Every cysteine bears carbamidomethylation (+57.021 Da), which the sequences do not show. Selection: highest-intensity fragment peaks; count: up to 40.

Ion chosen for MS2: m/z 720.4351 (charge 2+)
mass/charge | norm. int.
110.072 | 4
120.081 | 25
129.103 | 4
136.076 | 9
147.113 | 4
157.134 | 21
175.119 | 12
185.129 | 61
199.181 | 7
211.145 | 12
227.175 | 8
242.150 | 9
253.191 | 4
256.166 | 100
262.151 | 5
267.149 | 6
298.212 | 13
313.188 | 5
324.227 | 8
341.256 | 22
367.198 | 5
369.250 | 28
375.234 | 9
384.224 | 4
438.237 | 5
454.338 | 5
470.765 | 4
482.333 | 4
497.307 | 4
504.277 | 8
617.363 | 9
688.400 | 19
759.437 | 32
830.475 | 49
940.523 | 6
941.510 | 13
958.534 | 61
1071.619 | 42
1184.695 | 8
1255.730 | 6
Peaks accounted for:
| m/z | ion |
|---|---|
| 157.134 | a2 |
| 175.119 | y1 |
| 185.129 | b2 |
| 199.181 | internal LL-CO |
| 227.175 | internal LL |
| 242.150 | internal LQ |
| 256.166 | b3 |
| 262.151 | y2 |
| 298.212 | internal ALL |
| 313.188 | internal LQA |
| 341.256 | a4 |
| 369.250 | b4 |
| 375.234 | y3 |
| 384.224 | internal LQAA |
| 454.338 | a5 |
| 470.765 | y9-H2O^2 |
| 482.333 | b5 |
| 504.277 | y4 |
| 617.363 | y5 |
| 688.400 | y6 |
| 759.437 | y7 |
| 830.475 | y8 |
| 940.523 | y9-H2O |
| 941.510 | y9-NH3 |
| 958.534 | y9 |
| 1071.619 | y10 |
| 1184.695 | y11 |
| 1255.730 | y12 |
Candidates:
- LAALLQAAALELSR: 99%
Modifications: none
Chemical formula: C64H114N18O19
Mass error: +3.4 ppm
Bond coverage: 12 of 13
Source protein: Kinesin heavy chain (unc-116, P34540)
Order not fixed by the main ion series: L1-A2

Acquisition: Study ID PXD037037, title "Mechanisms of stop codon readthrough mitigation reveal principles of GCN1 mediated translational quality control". Species in the dataset: Caenorhabditis elegans and Homo sapiens. The peptides come from proteins digested with trypsin. Instrument used: Q Exactive HF. Fragmentation used: HCD.